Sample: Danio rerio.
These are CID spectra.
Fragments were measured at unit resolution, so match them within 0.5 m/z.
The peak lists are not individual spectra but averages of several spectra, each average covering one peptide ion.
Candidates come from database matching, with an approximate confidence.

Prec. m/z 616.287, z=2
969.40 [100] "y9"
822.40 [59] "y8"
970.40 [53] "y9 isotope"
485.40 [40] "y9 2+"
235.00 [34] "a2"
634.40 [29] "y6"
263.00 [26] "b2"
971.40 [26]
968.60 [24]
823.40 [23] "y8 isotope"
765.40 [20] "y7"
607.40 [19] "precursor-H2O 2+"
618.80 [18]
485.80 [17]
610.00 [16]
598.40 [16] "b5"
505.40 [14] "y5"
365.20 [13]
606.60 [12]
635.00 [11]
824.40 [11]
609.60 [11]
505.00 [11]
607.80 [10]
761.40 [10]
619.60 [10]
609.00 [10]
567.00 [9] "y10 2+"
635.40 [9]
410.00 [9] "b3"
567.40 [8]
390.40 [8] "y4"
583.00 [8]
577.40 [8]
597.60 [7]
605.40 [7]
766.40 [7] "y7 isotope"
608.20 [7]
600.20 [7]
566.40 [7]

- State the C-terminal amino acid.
  It is lysine (K).

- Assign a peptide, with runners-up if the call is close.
  - VYFGMEDGSVK 0.99

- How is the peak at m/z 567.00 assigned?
  The peak at m/z 567.00 belongs to y10 2+, i.e. the last 10 residues (YFGMEDGSVK), charge 2+.